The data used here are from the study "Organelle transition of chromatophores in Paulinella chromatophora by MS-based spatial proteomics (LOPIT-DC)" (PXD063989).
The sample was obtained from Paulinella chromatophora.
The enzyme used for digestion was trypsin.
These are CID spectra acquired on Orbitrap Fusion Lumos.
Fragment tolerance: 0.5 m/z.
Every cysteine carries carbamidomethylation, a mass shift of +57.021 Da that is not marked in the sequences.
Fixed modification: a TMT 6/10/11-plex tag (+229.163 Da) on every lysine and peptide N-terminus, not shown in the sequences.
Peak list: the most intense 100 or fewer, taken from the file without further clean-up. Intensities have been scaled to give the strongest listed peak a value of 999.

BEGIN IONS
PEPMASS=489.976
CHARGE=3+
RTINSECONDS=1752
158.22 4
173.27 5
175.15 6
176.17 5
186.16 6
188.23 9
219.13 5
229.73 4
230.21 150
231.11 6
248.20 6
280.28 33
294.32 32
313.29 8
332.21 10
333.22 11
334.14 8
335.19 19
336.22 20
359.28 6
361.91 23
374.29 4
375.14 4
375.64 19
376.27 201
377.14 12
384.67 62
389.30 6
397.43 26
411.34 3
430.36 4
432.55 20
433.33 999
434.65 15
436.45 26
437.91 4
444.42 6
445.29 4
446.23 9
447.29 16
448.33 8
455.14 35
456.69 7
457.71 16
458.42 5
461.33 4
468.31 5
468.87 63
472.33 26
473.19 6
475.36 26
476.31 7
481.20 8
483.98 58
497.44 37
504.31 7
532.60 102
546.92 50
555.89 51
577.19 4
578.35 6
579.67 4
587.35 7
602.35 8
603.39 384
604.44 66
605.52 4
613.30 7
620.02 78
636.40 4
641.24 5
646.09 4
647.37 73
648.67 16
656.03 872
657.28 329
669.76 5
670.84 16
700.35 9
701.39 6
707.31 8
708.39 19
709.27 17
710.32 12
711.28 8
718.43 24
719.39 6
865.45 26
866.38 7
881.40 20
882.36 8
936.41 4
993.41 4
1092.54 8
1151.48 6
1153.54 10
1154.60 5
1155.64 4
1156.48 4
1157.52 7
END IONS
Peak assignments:
mz,ion
376.27,y(1) +K
475.36,y(2) +V
532.60,y(3) +G
603.39,y(4) +A
718.43,y(5) +D
881.40,y(6) +Y
294.32,b(1)^2 +K
865.45,b(3) +YD
433.33,b(3)^2
468.87,b(4)^2 +A
497.44,b(5)^2 +G
546.92,b(6)^2 +V
483.98,p-H2O^3
377.14,y(1) M+1
476.31,y(2) M+1
604.44,y(4) M+1
719.39,y(5) M+1
866.38,b(3) M+1
882.36,y(6) M+1
Candidate sequences:
  KYDAGVK (99%)
Modified residues: only the fixed ones | Bond coverage: 6 of 6 | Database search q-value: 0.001 | Precursor neutral mass: 1466.906 Da